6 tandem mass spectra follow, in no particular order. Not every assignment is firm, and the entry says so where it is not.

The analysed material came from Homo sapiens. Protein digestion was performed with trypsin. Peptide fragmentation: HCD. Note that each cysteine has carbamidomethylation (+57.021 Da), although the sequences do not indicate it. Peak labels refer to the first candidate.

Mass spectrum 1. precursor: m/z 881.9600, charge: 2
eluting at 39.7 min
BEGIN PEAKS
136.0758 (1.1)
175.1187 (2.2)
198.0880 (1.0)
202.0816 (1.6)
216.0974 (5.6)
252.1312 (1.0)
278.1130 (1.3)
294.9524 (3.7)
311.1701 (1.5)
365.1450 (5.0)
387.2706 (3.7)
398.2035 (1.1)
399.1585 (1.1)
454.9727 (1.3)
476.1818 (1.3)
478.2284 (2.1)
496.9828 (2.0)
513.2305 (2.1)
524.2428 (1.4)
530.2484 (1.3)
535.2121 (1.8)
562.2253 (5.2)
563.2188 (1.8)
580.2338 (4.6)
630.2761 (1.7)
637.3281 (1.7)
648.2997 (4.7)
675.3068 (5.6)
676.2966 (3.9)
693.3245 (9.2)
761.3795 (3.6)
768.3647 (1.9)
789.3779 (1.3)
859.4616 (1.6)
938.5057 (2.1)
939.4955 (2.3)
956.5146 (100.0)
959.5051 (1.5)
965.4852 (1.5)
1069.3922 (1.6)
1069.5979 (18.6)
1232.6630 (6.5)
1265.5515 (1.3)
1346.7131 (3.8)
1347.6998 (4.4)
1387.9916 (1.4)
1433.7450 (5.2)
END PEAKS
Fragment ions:
mz,ion
175.1187,y1 +R
387.2706,y3 +VL
859.4616,y7
956.5146,y8 +P
1069.5979,y9 +I
1232.6630,y10 +Y
1346.7131,y11 +N
1433.7450,y12 +S
693.3245,b6
938.5057,y8-H2O
939.4955,y8-NH3
311.1701,b3-H2O
398.2035,b4-H2O
513.2305,b5-NH3
675.3068,b6-H2O
676.2966,b6-NH3
789.3779,b7-NH3
198.0880,internal SQ-H2O
202.0816,internal SN
216.0974,internal SQ
278.1130,internal NY
365.1450,internal SNY
478.2284,internal SNYI
136.0758,Y immonium
Sequence: ISQSNYIPTQQDVLR isolated at M+1
Est. probability: 0.90

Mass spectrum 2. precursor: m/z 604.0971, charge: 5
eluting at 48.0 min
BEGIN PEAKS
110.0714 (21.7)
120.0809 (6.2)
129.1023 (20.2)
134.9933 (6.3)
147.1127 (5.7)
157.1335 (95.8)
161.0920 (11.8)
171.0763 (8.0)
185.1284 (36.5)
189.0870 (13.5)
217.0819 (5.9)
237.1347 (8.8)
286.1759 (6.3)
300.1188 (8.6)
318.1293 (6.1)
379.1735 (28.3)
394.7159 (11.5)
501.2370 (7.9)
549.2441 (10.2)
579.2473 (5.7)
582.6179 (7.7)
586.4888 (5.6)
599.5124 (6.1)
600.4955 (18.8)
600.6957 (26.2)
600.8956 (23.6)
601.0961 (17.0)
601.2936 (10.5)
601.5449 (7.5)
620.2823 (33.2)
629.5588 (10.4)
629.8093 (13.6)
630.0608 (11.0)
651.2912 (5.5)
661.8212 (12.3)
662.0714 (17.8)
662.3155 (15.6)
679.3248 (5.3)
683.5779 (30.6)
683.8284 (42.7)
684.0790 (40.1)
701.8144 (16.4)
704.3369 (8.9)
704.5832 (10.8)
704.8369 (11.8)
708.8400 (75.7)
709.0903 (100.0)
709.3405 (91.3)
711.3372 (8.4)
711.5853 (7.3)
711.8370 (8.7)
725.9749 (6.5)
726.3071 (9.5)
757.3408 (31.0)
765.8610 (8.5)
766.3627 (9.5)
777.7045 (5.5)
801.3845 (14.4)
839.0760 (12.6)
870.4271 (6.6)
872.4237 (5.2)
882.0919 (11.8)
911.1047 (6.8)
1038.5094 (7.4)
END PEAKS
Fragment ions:
mz,ion
549.2441,y4
620.2823,y5 +A
757.3408,y6 +H
379.1735,y6²⁺
870.4271,y7 +I
501.2370,y8²⁺ +M
651.2912,y11²⁺ +AND
701.8144,y12²⁺ +T
765.8610,y13²⁺ +K
582.6179,y15³⁺ +SK
777.7045,y20³⁺
801.3845,y21³⁺ +A
839.0760,y22³⁺ +L
882.0919,y23³⁺ +E
911.1047,y24³⁺ +S
185.1284,b2 +AL
286.1759,b3 +T
157.1335,a2
600.4955,prec-H2O⁵⁺
600.6957,prec-NH3⁵⁺
300.1188,internal TSE-H2O
318.1293,internal TSE
110.0714,H immonium
600.8956,prec-NH3⁵⁺ M+1
601.0961,prec-NH3⁵⁺ M+2
601.2936,prec-NH3⁵⁺ M+3
766.3627,y13²⁺ M+1
Sequence: ALTSELANARDESKKTANDMIHAENMR
Est. probability: 0.99

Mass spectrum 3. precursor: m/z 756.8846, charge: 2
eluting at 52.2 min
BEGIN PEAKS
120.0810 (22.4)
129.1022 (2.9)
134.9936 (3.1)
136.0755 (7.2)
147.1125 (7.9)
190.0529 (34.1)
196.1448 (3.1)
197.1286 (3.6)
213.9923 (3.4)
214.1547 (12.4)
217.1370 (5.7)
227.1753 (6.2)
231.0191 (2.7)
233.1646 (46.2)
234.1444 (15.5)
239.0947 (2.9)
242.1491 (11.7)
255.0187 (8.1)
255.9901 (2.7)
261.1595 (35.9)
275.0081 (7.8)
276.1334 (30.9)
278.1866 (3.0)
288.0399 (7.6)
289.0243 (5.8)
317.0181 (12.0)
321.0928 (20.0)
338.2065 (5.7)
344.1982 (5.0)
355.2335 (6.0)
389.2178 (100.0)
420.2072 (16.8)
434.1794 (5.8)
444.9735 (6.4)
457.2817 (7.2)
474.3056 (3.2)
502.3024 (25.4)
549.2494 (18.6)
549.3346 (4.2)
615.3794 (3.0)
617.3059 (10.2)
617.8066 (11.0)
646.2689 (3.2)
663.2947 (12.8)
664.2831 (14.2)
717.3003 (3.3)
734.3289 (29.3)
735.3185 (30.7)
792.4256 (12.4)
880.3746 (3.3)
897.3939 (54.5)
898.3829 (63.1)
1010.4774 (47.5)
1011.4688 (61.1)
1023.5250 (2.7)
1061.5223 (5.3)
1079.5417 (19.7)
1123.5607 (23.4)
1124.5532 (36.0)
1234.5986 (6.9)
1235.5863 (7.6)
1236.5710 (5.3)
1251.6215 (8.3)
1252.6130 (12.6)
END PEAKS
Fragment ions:
mz,ion
147.1125,y1 +K
234.1444,y2 +S
420.2072,y4 +GE
549.2494,y5 +E
664.2831,y6 +N(+0.98)
735.3185,y7 +A
898.3829,y8 +Y
1011.4688,y9 +L
1124.5532,y10 +I
1252.6130,y11 +Q
261.1595,b2 +IF
389.2178,b3 +Q
502.3024,b4 +I
615.3794,b5 +L
129.1022,y1-H2O
646.2689,y6-H2O
717.3003,y7-H2O
880.3746,y8-H2O
1234.5986,y11-H2O
1235.5863,y11-NH3
617.8066,y11-H2O²⁺
233.1646,a2
474.3056,a4
214.1547,internal QI-CO
227.1753,internal IL
242.1491,internal QI
276.1334,internal FQ
355.2335,internal QIL
120.0810,F immonium
136.0755,Y immonium
Sequence: IFQILYAN(+0.98)EGESK
Est. probability: 0.80
Also possible: IFQILYANEGESK isolated at M+1 (0.20)
The 1 Da shift has two readings: isotope or deamidation.

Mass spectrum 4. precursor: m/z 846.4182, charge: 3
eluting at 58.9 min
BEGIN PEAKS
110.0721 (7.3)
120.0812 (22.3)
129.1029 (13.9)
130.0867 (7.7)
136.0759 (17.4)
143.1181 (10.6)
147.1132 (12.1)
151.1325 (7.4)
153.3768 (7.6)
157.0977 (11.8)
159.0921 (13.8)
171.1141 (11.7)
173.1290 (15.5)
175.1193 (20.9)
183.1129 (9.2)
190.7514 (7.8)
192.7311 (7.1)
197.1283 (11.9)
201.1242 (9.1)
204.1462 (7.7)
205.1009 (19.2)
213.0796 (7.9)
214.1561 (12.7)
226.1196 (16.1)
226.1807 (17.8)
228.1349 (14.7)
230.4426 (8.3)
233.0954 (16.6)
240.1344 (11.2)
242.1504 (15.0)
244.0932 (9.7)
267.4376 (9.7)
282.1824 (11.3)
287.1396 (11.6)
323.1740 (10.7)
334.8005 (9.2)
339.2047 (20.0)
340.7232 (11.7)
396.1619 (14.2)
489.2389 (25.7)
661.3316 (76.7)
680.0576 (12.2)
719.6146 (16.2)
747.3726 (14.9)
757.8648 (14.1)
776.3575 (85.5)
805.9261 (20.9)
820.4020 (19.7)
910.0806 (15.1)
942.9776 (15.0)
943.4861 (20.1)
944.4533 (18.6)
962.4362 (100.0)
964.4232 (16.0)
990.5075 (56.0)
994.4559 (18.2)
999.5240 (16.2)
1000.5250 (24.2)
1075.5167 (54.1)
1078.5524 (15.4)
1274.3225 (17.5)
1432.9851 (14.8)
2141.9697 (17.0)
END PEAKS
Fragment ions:
mz,ion
175.1193,y1 +R
489.2389,y4 +GQE
661.3316,y6 +TA
776.3575,y7 +D
962.4362,y8 +W
1075.5167,y9 +L
233.0954,b2 +TM
396.1619,b3 +Y
994.4559,b8
287.1396,y2-NH3
205.1009,a2
214.1561,internal QI-CO
228.1349,internal VQ
242.1504,internal QI
244.0932,internal DQ
136.0759,Y immonium
159.0921,W immonium
Sequence: TMYLEDQIVQLQLWDTAGQER
Est. probability: 0.90

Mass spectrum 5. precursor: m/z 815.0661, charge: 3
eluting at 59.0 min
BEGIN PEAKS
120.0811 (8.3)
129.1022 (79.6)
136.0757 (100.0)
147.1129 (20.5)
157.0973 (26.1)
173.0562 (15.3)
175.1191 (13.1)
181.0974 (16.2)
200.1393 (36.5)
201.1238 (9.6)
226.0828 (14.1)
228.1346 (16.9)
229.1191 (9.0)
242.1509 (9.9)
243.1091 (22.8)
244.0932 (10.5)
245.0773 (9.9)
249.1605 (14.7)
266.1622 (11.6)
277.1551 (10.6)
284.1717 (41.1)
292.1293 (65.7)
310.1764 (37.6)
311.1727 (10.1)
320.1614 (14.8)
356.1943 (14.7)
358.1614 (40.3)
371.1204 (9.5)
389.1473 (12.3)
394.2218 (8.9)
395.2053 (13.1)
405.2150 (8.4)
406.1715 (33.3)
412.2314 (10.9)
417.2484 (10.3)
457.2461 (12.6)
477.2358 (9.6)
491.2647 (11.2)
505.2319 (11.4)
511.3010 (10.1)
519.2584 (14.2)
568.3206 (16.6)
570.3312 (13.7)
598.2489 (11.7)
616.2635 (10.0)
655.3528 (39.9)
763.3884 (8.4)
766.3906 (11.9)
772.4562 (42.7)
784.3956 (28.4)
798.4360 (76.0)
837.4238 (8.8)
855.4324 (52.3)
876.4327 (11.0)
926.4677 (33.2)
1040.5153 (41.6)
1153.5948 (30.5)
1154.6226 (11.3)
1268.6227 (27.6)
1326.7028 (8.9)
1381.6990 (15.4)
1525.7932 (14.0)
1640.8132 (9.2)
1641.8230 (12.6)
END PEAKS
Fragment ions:
mz,ion
147.1129,y1 +K
284.1717,y2 +H
412.2314,y3 +Q
511.3010,y4 +V
568.3206,y5 +G
655.3528,y6 +S
784.3956,y7 +E
855.4324,y8 +A
926.4677,y9 +A
1040.5153,y10 +N
1153.5948,y11 +L
1268.6227,y12 +D
1381.6990,y13 +L
763.3884,y15²⁺ +GS
157.0973,b1 +(+43.01)-I
320.1614,b2 +Y
266.1622,y2-H2O
394.2218,y3-H2O
395.2053,y3-NH3
766.3906,y7-H2O
837.4238,y8-H2O
129.1022,a1
173.0562,internal DG
200.1393,internal NI-CO
201.1238,internal SL
228.1346,internal NI
229.1191,internal LD
242.1509,internal IQ
243.1091,internal QN
244.0932,internal QD
292.1293,internal YQ
356.1943,internal QNI
406.1715,internal YQN
519.2584,internal YQNI
136.0757,Y immonium
Sequence: (+43.01)-IYQNIQDGSLDLNAAESGVQHK
Est. probability: 0.99

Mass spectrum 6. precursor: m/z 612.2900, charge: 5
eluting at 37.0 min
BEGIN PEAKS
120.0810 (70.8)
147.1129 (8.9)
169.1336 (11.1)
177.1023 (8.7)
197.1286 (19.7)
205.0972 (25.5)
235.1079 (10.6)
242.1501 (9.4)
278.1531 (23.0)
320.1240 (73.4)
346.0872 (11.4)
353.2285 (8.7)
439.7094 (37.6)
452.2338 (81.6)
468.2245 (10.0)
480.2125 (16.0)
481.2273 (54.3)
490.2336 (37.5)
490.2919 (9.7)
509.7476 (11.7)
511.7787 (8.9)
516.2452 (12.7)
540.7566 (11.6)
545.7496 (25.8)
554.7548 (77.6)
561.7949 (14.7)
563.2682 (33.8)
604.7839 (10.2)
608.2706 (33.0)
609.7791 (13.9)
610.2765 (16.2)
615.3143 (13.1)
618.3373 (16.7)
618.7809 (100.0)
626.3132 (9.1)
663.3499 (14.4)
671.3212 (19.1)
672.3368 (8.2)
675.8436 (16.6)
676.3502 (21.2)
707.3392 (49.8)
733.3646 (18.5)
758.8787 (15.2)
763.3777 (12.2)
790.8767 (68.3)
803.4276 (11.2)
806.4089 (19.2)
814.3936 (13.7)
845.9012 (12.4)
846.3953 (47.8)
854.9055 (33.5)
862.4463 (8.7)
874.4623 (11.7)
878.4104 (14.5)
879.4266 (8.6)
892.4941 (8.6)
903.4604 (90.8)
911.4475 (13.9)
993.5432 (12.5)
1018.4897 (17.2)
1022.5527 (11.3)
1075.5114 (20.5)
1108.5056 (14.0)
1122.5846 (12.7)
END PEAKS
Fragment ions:
mz,ion
663.3499,y5
892.4941,y7 +TK
993.5432,y8 +T
1122.5846,y9 +E
561.7949,y9²⁺
618.3373,y10²⁺ +I
675.8436,y11²⁺ +D
733.3646,y12²⁺ +D
790.8767,y13²⁺ +D
854.9055,y14²⁺ +Q
911.4475,y15²⁺ +L
353.2285,b3 +RPV
490.2919,b4 +H
676.3502,b6 +GE
763.3777,b7 +S
878.4104,b8 +D
439.7094,b8²⁺
490.2336,b9²⁺ +T
1108.5056,b10 +E
554.7548,b10²⁺
618.7809,b11²⁺ +Q
608.2706,b16³⁺
758.8787,y13-CH4SO²⁺
845.9012,y14-H2O²⁺
846.3953,y14-NH3²⁺
481.2273,b9-H2O²⁺
545.7496,b10-H2O²⁺
609.7791,b11-H2O²⁺
610.2765,b11-NH3²⁺
169.1336,internal PV-CO
197.1286,internal PV
242.1501,internal QL
346.0872,internal DDD
Sequence: RPVHGESDTEQLQDDDIETTKVEM(+15.99)LR
Est. probability: 0.90